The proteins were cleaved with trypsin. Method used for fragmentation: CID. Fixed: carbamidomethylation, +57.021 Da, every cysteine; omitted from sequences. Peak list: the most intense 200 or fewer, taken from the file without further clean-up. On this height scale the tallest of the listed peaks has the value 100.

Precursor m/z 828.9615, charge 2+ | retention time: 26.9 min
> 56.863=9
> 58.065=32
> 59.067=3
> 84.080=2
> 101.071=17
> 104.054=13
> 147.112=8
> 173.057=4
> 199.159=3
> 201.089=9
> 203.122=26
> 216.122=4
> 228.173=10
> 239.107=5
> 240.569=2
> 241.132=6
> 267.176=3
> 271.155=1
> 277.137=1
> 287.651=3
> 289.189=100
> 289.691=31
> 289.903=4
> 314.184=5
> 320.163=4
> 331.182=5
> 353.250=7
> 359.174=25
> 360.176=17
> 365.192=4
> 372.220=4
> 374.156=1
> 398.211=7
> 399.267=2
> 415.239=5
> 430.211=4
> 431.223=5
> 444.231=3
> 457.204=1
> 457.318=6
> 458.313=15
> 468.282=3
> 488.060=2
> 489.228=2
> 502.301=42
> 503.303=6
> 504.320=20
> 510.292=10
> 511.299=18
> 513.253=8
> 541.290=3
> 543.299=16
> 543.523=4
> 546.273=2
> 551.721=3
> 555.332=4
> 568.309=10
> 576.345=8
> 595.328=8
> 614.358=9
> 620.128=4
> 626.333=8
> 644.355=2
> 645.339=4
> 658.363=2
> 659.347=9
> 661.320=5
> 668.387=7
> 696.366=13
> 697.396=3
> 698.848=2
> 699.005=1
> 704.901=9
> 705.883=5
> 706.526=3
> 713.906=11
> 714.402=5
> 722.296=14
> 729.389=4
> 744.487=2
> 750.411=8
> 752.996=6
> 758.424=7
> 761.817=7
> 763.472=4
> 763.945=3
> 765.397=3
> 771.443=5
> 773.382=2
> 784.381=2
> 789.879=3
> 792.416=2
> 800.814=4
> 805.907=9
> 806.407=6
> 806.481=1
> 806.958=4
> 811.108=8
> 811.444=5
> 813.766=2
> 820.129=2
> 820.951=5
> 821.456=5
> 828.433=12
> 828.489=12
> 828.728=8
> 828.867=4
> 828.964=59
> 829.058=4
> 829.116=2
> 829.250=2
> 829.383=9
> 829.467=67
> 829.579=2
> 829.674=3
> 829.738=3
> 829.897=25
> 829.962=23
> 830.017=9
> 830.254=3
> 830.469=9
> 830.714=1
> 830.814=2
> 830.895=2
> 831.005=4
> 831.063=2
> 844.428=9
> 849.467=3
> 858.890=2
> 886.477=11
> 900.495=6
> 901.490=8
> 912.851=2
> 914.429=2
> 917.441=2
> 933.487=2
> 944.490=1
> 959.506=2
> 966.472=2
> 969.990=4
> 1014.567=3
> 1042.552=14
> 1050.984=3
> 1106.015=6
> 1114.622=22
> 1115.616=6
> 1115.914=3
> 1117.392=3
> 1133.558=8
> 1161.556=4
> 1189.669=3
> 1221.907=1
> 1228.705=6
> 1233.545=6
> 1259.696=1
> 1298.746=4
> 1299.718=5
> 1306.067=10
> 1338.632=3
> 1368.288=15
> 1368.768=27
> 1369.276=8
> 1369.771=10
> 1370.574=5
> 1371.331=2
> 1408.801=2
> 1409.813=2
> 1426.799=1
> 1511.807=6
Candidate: MVQAITLEIFLNHK - 0.99
Share of listed intensity explained: 23%
Fragment ions:
  84.080 imm K-NH3
  101.071 imm Q
  104.054 imm M
  147.112 y1
  203.122 a2
  331.182 a3
  359.174 b3
  365.192 int(LNH)
  398.211 y3
  430.211 b4
  511.299 y4
  543.299 b5
  614.358 y10(2+)
  626.333 b6-H2O
  658.363 y5
  704.901 y12-H2O(2+)
  713.906 y12(2+)
  714.402 y12(2+) iso1
  771.443 y6
  828.964 parent(2+)
  886.477 b8
  900.495 y7
  1114.622 y9
  1115.616 y9 iso1
  1259.696 b11
  1298.746 y11
  1408.801 y12-H2O
  1409.813 y12-H2O iso1
  1426.799 y12